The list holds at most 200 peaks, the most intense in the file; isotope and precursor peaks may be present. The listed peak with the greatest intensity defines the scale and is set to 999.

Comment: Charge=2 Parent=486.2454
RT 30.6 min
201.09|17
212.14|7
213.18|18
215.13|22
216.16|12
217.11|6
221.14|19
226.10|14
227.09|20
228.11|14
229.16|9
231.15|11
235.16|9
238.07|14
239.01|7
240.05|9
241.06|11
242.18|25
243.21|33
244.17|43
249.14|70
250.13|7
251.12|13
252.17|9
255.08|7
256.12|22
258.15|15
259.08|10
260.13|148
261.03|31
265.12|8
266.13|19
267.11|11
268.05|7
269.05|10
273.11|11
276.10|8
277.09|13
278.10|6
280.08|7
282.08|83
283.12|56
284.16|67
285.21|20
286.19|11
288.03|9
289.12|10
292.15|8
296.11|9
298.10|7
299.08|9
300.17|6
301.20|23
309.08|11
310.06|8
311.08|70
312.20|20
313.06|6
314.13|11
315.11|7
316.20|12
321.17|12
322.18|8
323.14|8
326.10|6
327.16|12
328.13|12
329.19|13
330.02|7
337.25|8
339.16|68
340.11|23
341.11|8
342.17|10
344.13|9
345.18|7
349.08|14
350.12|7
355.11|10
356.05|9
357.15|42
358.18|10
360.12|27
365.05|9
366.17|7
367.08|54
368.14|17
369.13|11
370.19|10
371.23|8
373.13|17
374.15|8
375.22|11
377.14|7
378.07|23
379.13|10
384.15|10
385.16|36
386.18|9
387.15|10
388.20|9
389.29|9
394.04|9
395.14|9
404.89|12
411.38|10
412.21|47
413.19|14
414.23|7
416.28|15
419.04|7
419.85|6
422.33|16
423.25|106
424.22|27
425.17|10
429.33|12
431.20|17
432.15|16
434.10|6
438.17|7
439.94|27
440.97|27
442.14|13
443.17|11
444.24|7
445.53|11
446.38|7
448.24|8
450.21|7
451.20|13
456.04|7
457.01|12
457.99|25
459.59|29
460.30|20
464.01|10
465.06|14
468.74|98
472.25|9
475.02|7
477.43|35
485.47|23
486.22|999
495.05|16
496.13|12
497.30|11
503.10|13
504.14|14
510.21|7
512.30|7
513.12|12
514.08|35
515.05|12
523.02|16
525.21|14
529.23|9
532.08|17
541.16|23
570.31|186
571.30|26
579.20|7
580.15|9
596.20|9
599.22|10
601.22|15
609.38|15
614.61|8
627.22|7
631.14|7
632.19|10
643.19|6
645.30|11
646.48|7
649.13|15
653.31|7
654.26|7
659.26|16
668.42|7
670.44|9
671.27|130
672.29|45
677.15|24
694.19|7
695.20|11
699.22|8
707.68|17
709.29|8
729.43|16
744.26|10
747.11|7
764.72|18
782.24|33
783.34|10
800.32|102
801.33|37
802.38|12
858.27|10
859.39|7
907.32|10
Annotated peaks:
260.13  y2
273.11  a3
301.20  b3
423.25  y3
424.22  y3 isotope
477.43  prec-H2O 2+
570.31  y4
571.30  y4 isotope
671.27  y5
672.29  y5 isotope
694.19  b6-H2O
800.32  y6
801.33  y6 isotope
Sequences that fit:
- GNETFYIK - 0.99
Modified residues: none
Calculated monoisotopic mass: 970.4760 Da
Precursor mass error: +0.3 ppm
Backbone bonds with an ion: 5 of 7
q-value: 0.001
From protein: Probable 3-hydroxyacyl-CoA dehydrogenase (fadN, O32178)
Residues: 433-440
Taxon: Bacillus subtilis

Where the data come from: Derived from Bacillus subtilis subsp. subtilis NCIB 3610 = ATCC 6051 = DSM 10. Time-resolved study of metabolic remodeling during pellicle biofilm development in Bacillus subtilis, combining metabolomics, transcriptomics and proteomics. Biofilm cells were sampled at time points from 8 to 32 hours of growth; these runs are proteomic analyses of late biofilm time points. Sample conditions: strain: NCIB 3610; material: pellicle biofilm cells; time: 28 h. Protein cleavage by trypsin. Fragmentation was carried out by HCD. Fragment masses are of low resolution, good to about 0.5 m/z.